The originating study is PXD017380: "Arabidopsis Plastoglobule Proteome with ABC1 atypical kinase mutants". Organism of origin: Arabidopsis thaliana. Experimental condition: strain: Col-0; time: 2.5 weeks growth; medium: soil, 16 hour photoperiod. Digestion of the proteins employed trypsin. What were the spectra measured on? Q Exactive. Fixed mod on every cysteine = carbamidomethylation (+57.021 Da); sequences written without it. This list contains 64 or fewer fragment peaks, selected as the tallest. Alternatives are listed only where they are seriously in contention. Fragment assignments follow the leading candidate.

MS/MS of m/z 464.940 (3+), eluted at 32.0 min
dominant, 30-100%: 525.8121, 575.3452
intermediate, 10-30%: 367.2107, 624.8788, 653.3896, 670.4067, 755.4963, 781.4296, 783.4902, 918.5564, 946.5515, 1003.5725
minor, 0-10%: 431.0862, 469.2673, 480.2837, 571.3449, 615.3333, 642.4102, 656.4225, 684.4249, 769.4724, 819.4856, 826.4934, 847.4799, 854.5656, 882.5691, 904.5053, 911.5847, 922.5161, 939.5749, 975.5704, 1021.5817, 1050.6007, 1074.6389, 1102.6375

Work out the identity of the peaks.
469.2673 is y8^2, 480.2837 is y4, 525.8121 is y9^2, 575.3452 is y10^2, 624.8788 is y11^2, 653.3896 is y12^2, 781.4296 is y7

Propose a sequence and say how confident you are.
#1 SGVVLRPGFIYGK	0.99